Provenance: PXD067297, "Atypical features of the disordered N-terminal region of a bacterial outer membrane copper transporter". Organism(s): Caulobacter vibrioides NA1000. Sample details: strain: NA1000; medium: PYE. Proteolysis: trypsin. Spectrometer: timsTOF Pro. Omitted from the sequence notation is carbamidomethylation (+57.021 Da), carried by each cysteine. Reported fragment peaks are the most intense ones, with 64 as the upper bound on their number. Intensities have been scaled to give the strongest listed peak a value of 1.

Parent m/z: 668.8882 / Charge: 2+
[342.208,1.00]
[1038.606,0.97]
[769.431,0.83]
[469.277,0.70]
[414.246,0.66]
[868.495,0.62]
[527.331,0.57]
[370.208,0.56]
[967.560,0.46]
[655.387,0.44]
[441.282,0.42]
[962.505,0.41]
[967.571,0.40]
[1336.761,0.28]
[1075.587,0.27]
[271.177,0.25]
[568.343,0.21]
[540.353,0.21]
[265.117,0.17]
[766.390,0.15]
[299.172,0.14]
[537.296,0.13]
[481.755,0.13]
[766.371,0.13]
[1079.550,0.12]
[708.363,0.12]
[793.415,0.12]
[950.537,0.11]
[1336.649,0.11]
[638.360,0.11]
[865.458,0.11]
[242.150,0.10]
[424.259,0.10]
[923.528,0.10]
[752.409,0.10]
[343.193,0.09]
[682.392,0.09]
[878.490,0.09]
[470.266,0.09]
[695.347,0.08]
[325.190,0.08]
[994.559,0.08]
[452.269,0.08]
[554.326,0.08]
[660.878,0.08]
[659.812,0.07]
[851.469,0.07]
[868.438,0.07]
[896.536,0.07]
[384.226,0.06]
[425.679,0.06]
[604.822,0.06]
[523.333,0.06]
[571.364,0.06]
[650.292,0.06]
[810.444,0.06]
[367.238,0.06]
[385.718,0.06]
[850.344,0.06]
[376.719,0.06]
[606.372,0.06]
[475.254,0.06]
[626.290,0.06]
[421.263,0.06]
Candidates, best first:
* GAGLAVVNQIAPAR - 0.99
Molecular formula: C58H101N19O17 | From protein: 2-polyprenyl-6-methoxyphenol hydroxylase (CCNA_00106, A0A0H3C4H9) | Neutral mass: 1335.762 Da | Order not fixed by the main ion series: G1-L4, P12-R14
Peak identities:
[342.208,1.00] ?
[1038.606,0.97] y10
[769.431,0.83] y7
[469.277,0.70] b6
[414.246,0.66] y4
[868.495,0.62] y8
[527.331,0.57] y5
[370.208,0.56] b5
[967.560,0.46] ?
[655.387,0.44] y6
[441.282,0.42] a6
[962.505,0.41] ?
[967.571,0.40] y9
[1336.761,0.28] p
[1075.587,0.27] ?
[271.177,0.25] a4
[568.343,0.21] b7
[540.353,0.21] a7
[265.117,0.17] ?
[766.390,0.15] ?
[299.172,0.14] b4
[537.296,0.13] ?
[481.755,0.13] ?
[766.371,0.13] ?
[1079.550,0.12] ?
[708.363,0.12] ?
[793.415,0.12] b9-NH3
[950.537,0.11] y9-NH3
[1336.649,0.11] ?
[638.360,0.11] y6-NH3
[865.458,0.11] ?
[242.150,0.10] internal QI
[424.259,0.10] ?
[923.528,0.10] b10
[752.409,0.10] y7-NH3
[343.193,0.09] ?
[682.392,0.09] b8
[878.490,0.09] ?
[470.266,0.09] ?
[695.347,0.08] ?
[325.190,0.08] ?
[994.559,0.08] b11
[452.269,0.08] ?
[554.326,0.08] ?
[660.878,0.08] ?
[659.812,0.07] ?
[851.469,0.07] y8-NH3
[868.438,0.07] ?
[896.536,0.07] ?
[384.226,0.06] internal AVVN
[425.679,0.06] ?
[604.822,0.06] ?
[523.333,0.06] ?
[571.364,0.06] ?
[650.292,0.06] ?
[810.444,0.06] b9
[367.238,0.06] ?
[385.718,0.06] ?
[850.344,0.06] ?
[376.719,0.06] ?
[606.372,0.06] ?
[475.254,0.06] ?
[626.290,0.06] ?
[421.263,0.06] ?